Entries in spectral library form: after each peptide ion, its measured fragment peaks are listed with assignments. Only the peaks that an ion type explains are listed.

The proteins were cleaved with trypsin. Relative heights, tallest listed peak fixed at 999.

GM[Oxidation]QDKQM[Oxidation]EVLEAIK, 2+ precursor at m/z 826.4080
129.10 172 y_1-H2O
130.09 81 y_1-NH3
147.11 188 y_1
260.20 93 y_2
314.17 27 int LEA
331.23 125 y_3
460.28 71 y_4
490.69 26 b_8^2
540.23 64 b_9^2
573.36 72 y_5
602.84 50 y_10^2
640.30 27 b_6-CH4SO
661.29 83 b_11^2
696.80 26 b_12^2
715.37 45 y_12-H2O^2
715.86 26 y_12-NH3^2
794.41 999 parent-CH4SO^2
817.39 73 parent-H2O^2
948.51 26 y_8
1012.57 47 y_9-CH4SO
1015.44 24 b_9-CH4SO
1076.55 68 y_9
1079.44 67 b_9
1204.66 28 y_10
1321.56 23 b_11
Confidence: 99%

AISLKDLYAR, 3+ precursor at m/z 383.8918
84.08 191 imm K-NH3
86.10 999 imm L/I
136.08 170 imm Y
157.13 766 a_2
173.13 377 int IS-CO
175.12 133 y_1
183.11 19 int IS-H2O
185.13 95 b_2
201.12 94 int IS
242.19 19 int LK
246.16 60 y_2
374.70 79 y_6-NH3^2
409.22 114 y_3
439.76 41 y_7^2
483.27 332 y_8^2
522.30 135 y_4
539.82 19 y_9^2
637.33 397 y_5
765.42 206 y_6
Confidence: 99%

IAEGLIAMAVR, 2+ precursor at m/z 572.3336
84.05 48 imm E-H2O
86.10 999 imm L/I
104.05 48 imm M
157.13 290 a_2
175.12 147 y_1
185.13 301 b_2
203.08 41 int AM
343.20 51 a_4
371.19 99 b_4
476.27 66 y_4
547.30 210 y_5
660.39 240 y_6
773.48 46 y_7
830.49 164 y_8
959.54 201 y_9
1030.57 102 y_10
Confidence: 99%

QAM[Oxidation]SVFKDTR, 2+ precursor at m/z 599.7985
84.08 118 imm K-NH3
101.07 59 a_1
172.11 63 a_2
175.12 122 y_1
200.10 67 b_2
276.17 999 y_2
330.11 93 b_3-NH3
391.19 68 y_3
500.25 72 y_8^2
519.29 67 y_4
567.80 70 parent-CH4SO^2
590.79 330 parent-H2O^2
591.28 431 parent-NH3^2
666.36 213 y_5
765.42 48 y_6
852.46 132 y_7
906.40 117 b_8-NH3
923.43 52 b_8
935.49 71 y_8-CH4SO
999.49 59 y_8
Confidence: 99%

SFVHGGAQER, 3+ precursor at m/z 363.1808
84.04 71 imm E-H2O
110.07 474 imm H
120.08 469 imm F
158.09 67 y_1-NH3
175.12 326 y_1
195.09 64 int HG
207.11 999 a_2
209.14 84 int VH-CO
237.13 289 int VH
304.16 92 y_2
369.17 82 y_7-NH3^2
377.68 972 y_7^2
384.20 67 int FVH
415.19 66 y_3-NH3
427.22 185 y_8^2
432.22 68 y_3
560.28 88 y_5
600.27 101 y_6-NH3
617.30 721 y_6
754.36 66 y_7
Confidence: 99%